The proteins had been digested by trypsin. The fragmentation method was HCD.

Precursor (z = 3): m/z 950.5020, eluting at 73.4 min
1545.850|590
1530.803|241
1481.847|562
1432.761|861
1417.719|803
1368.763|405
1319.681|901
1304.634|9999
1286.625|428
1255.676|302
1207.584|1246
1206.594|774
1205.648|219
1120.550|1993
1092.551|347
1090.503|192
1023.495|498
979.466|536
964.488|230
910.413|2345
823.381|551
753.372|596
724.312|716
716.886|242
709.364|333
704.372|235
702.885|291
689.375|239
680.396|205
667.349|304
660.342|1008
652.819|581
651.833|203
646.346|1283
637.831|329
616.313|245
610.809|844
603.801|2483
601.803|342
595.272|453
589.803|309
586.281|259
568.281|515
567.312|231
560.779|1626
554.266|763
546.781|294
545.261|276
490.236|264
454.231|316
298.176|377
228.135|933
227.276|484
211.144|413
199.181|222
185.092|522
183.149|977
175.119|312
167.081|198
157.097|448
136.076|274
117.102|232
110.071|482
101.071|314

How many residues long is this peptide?
It has 26 residues.

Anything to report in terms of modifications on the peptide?
Yes, list oxidation on M4.

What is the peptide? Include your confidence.
VQQM(ox)IHPGVEALLLPSPISVEMSAMR
Estimated confidence: 99%

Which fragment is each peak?
175.119 (y1), 595.272 (y5), 724.312 (y6), 823.381 (y7), 910.413 (y8), 1023.495 (y9), 1120.550 (y10), 560.779 (y10(2+)), 1207.584 (y11), 1304.634 (y12), 652.819 (y12(2+)), 1417.719 (y13), 709.364 (y13(2+)), 1530.803 (y14), 228.135 (b2), 616.313 (b5), 753.372 (b6), 454.231 (b8(2+)), 568.281 (b10(2+)), 1206.594 (b11), 603.801 (b11(2+)), 1319.681 (b12), 660.342 (b12(2+)), 1432.761 (b13), 716.886 (b13(2+)), 1545.850 (b14), 1286.625 (y12-H2O), 689.375 (b6-CH4SO), 1255.676 (b12-CH4SO), 651.833 (b12-NH3(2+)), 1368.763 (b13-CH4SO), 1481.847 (b14-CH4SO), 157.097 (int(GV)), 167.081 (int(PS-H2O)), 183.149 (int(LP-CO)), 185.092 (int(PS)), 211.144 (int(LP)), 298.176 (int(LPS)), 567.312 (int(PGVEAL)), 101.071 (Imm-Q), 110.071 (Imm-H)

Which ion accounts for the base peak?
Identity of m/z 1304.634: y12 - the last 12 residues (PSPISVEMSAMR), charge 1+.

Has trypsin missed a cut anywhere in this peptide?
None were missed.

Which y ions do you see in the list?
y1, y5, y6, y7, y8, y9, y10, y11, y12, y13 and y14.

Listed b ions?
b2, b5, b6, b8, b10, b11, b12, b13 and b14.